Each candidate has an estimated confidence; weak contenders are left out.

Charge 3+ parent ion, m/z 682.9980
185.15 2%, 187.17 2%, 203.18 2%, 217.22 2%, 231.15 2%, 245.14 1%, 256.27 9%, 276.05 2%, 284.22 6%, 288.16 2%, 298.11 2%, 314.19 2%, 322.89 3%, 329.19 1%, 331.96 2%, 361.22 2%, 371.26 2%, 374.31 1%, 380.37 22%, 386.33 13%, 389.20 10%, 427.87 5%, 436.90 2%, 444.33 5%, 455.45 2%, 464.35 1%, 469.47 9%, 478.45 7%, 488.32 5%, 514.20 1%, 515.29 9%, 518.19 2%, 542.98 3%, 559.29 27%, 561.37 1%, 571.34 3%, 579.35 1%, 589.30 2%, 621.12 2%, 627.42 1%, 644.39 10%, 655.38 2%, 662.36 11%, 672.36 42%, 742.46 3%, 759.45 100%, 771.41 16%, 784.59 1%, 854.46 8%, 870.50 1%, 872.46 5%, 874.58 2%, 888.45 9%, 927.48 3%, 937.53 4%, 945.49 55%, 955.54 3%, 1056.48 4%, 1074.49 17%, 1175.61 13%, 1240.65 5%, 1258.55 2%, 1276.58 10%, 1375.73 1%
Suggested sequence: [Carbamidomethyl]-IIC[Carbamidomethyl]DIVTTEGEPFEGGPR - likely
Neutral mass: 2045.972 Da
What each peak is: y4 (386.33) | y5 (515.29) | y6 (662.36) | y7 (759.45) | y7(2+) (380.37) | y8 (888.45) | y9 (945.49) | y10 (1074.49) | y11 (1175.61) | y12 (1276.58) | b2 (284.22) | b3 (444.33) | b4 (559.29) | b5 (672.36) | b6 (771.41) | b7 (872.46) | y7-NH3 (742.46) | y9-H2O (927.48) | y10-H2O (1056.48) | b5-NH3 (655.38) | b7-H2O (854.46) | b8-H2O (955.54) | b9-H2O(2+) (542.98) | b10-H2O(2+) (571.34) | a2 (256.27) | y6-H2O or a5 (644.39)

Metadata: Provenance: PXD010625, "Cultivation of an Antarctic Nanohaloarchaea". Conditions of this sample: run type: fraction series; organism: Candidatus Nanohaloarchaeum antarcticus with Halorubrum lacusprofundi (enrichment co-culture); material: cells (whole cell protein extract); extract: SDS-PAGE gel slice, in-gel trypsin digest; fraction: gel slice 52-95 kDa. Enzyme used for proteolysis: trypsin. Recorded on Orbitrap Fusion Lumos. Fragments were measured at unit resolution, so match them within 0.5 m/z.